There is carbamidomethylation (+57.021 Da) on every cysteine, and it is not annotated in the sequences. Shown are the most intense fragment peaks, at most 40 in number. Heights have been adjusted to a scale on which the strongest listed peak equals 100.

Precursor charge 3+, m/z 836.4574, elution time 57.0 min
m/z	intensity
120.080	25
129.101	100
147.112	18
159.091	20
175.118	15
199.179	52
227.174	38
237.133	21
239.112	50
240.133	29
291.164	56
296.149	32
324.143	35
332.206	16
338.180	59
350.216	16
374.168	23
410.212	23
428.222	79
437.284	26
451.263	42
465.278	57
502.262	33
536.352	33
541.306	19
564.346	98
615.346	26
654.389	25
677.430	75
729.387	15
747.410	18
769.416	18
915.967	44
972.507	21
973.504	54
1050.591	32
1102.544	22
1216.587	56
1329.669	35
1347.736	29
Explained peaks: 147.112 (y1), 291.164 (y3), 428.222 (y4), 541.306 (y5), 654.389 (y6), 769.416 (y7), 973.504 (y9), 1102.544 (y10), 1216.587 (y11), 1329.669 (y12), 729.387 (y13++), 915.967 (y16++), 972.507 (y17++), 227.174 (b2), 465.278 (b4), 564.346 (b5), 677.430 (b6), 1050.591 (b9), 129.101 (y1-H2O), 410.212 (y4-H2O), 199.179 (a2), 437.284 (a4), 536.352 (a5), 237.133 (internal HV), 239.112 (internal TH), 338.180 (internal THV), 350.216 (internal HVL), 374.168 (internal PFE), 451.263 (internal ITHV), 502.262 (internal PFEK), 615.346 (internal PFEKI), 120.080 (imm F)
What it could be:
1. LITHVLPFEKINEGFDLLHSGK (99%)
Monoisotopic mass: 2506.3584 Da
Precursor mass error: -3.2 ppm
Matched intensity: 87%
Cleavages seen: 15 of 21
Neutral mass: 2506.350 Da

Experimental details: Source organism: Homo sapiens. Experimental condition: clinical group: histologically normal; time: fetal; material: liver; extract: basic reversed-phase peptide fractionation; method: basic reversed-phase fractionation, LTQ Orbitrap Elite; fraction: 04. These are HCD spectra.